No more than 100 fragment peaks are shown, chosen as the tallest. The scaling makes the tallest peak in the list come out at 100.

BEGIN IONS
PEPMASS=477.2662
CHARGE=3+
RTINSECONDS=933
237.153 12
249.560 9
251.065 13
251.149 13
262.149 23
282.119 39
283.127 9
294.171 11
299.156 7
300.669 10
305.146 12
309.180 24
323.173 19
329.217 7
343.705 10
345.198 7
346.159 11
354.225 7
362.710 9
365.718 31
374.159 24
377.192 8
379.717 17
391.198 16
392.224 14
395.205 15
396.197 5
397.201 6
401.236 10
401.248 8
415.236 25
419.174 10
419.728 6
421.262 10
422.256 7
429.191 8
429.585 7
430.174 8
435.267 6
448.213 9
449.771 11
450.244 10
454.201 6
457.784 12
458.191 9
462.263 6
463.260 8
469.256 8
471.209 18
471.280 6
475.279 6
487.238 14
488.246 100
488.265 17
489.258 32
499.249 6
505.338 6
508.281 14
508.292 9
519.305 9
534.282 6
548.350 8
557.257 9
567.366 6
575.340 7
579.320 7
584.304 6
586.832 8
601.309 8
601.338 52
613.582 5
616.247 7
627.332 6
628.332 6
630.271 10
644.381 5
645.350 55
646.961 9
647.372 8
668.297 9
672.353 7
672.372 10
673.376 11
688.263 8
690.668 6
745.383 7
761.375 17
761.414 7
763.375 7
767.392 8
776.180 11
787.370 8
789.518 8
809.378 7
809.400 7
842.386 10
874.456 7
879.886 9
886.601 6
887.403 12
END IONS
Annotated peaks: 262.15: y2 +SR, 391.20: y3 +E, 488.25: y4 +P, 601.34: y5 +I, 672.37: y6 +A, 282.12: b3 +SGH, 395.21: b4 +L, 508.29: b5 +I, 645.35: b6 +H, 323.17: b6(2+), 379.72: b7(2+) +I, 415.24: b8(2+) +A, 628.33: b12(2+), 584.30: y5-NH3, 377.19: b4-H2O, 627.33: b6-H2O
Possible peptides:
  SGHLIHIAIPESR: 99%
Calculated mass: 1428.7837 Da; Explained intensity: 33%; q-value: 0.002; From protein: photosystem I (psaB, D9IXI4); Specificity: one end was not made by the enzyme

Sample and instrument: Organism: Chromera velia. Gel spots excised, reduced (TCEP), alkylated (iodoacetamide), trypsin in-gel digestion; part of PsaS1 deglycosylated with PNGase F. EvoSep One, PepSep C18 15 cm, 44 min gradient, timsTOF SCP, DDA-PASEF. Recorded for this sample: extract: in-gel tryptic digest. The peptides result from digestion with trypsin. Data were collected on timsTOF SCP.